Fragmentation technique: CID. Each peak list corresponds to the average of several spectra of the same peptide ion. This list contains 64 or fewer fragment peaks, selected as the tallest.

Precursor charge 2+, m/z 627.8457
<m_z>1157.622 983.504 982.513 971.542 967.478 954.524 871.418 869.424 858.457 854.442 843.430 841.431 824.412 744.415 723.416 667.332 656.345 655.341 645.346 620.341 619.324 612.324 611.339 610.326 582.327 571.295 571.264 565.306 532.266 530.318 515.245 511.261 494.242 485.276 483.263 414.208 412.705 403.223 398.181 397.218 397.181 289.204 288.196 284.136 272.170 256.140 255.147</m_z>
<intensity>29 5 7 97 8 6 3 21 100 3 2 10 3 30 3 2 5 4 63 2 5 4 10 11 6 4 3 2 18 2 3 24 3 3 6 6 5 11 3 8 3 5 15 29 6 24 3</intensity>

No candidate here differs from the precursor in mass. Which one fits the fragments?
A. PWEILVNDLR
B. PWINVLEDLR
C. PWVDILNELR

Candidate B: PWINVLEDLR. b and y ion matches: 6 for A, 14 for B and 6 for C.

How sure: almost certain, 99%
Fragment annotation:
- 256.14: a2
- 284.14: b2
- 288.20: y2
- 289.20: y2 isotope
- 397.22: b3
- 403.22: y3
- 414.21: internal WIN
- 483.26: a4
- 511.26: b4
- 515.25: y4-NH3
- 532.27: y4
- 582.33: a5
- 610.33: b5
- 619.32: precursor-NH3 2+
- 645.35: y5
- 723.42: b6
- 744.42: y6
- 841.43: y7-NH3
- 858.46: y7
- 954.52: y8-NH3
- 967.48: b8
- 971.54: y8
- 1157.62: y9